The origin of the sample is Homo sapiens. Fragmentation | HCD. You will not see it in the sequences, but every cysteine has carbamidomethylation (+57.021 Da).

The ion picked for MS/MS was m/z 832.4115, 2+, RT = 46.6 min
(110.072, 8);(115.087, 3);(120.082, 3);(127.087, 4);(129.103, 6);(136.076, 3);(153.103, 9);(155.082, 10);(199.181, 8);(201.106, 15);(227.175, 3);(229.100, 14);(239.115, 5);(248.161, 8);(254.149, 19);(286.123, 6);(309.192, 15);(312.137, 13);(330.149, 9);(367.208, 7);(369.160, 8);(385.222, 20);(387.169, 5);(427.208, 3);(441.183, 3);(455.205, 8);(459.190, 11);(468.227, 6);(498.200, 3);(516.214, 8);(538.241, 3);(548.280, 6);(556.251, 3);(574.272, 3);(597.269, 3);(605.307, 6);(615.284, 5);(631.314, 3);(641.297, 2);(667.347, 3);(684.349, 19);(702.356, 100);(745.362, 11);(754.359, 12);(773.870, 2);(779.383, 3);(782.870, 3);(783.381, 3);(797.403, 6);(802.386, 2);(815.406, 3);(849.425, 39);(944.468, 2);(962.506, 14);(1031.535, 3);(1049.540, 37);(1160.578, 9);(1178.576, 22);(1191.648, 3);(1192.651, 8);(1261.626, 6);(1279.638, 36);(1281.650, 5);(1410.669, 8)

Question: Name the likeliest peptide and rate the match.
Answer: {"VGPMTESLFPGYHTK": "99%"}

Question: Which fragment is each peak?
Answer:
y2 248.161
y3 385.222
y4 548.280
y5 605.307
y6 702.356
y7 849.425
y8 962.506
y9 1049.540
y10 1178.576
y11 1279.638
y12 1410.669
y13^2 754.359
y14^2 782.870
b3 254.149
b6 615.284
b8 815.406
y3-18 367.208
y6-18 684.349
y9-18 1031.535
y10-18 1160.578
y11-18 1261.626
y11-18^2 631.314
y13-18^2 745.362
y14-18^2 773.870
b5-18 468.227
b6-18 597.269
b9-18 944.468
a2 129.103
int GP-28 127.087
int GP 155.082
int PM-28 201.106
int PM 229.100
int HT 239.115
int GPM 286.123
int PMT-18 312.137
int PMT 330.149
int GPMT 387.169
int PGYH 455.205
int PMTE 459.190
int PGYHT 556.251
imm H 110.072
imm F 120.082
imm Y 136.076

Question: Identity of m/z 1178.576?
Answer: For m/z 1178.576, the assignment is y10: the last 10 residues (ESLFPGYHTK), charge 1+.